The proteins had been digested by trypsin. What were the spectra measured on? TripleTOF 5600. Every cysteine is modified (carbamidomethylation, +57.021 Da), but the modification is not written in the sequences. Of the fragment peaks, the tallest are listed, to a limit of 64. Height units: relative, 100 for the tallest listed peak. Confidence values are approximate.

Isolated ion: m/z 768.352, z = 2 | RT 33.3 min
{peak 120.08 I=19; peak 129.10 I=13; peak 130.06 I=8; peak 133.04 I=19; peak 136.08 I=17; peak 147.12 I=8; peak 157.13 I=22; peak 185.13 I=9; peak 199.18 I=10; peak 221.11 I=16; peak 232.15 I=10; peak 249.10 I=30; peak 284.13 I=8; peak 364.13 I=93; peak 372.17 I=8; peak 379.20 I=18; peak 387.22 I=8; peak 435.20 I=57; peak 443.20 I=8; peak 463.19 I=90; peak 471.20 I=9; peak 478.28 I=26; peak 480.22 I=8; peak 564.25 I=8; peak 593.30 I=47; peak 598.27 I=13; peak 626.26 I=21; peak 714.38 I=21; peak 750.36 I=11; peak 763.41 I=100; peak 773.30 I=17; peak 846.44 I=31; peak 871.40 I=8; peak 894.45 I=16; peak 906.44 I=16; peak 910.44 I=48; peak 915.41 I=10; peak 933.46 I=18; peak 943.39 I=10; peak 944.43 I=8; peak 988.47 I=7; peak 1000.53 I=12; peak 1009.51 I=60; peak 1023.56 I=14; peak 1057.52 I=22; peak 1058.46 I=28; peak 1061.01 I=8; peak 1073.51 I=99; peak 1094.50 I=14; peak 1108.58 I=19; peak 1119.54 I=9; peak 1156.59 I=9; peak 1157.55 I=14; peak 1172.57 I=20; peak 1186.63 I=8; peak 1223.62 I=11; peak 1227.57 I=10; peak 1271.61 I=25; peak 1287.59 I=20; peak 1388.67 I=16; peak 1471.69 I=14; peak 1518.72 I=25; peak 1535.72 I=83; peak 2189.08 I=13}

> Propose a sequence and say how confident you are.
(pyro)-QHDVYM(ox)GIDVFGR
Match confidence: near certain

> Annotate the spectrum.
| m/z | ion |
|---|---|
| 120.08 | Imm-F |
| 136.08 | Imm-Y |
| 249.10 | b2 |
| 364.13 | b3 |
| 379.20 | y3 |
| 435.20 | a4 |
| 463.19 | b4 |
| 478.28 | y4 |
| 593.30 | y5 |
| 626.26 | b5 |
| 763.41 | y7 |
| 773.30 | b6 |
| 846.44 | y8-CH4SO |
| 910.44 | y8 |
| 943.39 | b8 |
| 1009.51 | y9-CH4SO |
| 1073.51 | y9 |
| 1108.58 | y10-CH4SO |
| 1172.57 | y10 |